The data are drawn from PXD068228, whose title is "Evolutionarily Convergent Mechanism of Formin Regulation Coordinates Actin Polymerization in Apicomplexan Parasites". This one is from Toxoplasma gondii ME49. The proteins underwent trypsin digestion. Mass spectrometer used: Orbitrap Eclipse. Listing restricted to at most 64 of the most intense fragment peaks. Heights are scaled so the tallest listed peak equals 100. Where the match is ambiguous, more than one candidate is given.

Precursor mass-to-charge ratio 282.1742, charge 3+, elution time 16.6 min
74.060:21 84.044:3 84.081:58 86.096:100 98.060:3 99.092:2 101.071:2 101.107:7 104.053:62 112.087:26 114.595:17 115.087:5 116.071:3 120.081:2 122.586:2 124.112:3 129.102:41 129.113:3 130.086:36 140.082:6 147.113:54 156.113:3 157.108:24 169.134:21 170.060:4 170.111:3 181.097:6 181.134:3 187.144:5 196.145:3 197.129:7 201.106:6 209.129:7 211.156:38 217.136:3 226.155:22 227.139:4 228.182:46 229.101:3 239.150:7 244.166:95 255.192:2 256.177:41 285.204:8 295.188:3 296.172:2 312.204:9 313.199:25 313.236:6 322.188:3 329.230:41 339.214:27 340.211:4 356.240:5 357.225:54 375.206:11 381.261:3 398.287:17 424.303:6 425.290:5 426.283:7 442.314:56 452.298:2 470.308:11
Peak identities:
86.096  immonium L/I
244.166  y2
104.053  immonium M
84.081  immonium K-NH3
442.314  a4
147.113  y1
357.225  b3
228.182  a2
129.102  y1-H2O
329.230  a3
256.177  b2
130.086  y1-NH3
339.214  b3-H2O
112.087  immonium R-NH3
226.155  y2-H2O
74.060  y1²⁺
470.308  b4
375.206  y3
239.150  b2-NH3
101.107  immonium K
201.106  MP-CO internal
227.139  y2-NH3
170.111  b3-H2O²⁺
229.101  MP internal
129.113  a1
452.298  b4-H2O
122.586  y2²⁺
120.081  b2-NH3²⁺
Likeliest peptide: RVTIMPK (prob. 0.80); or RVTLMPK (prob. 0.15)
Leucine and isoleucine cannot be told apart here.
Neutral mass: 843.501 Da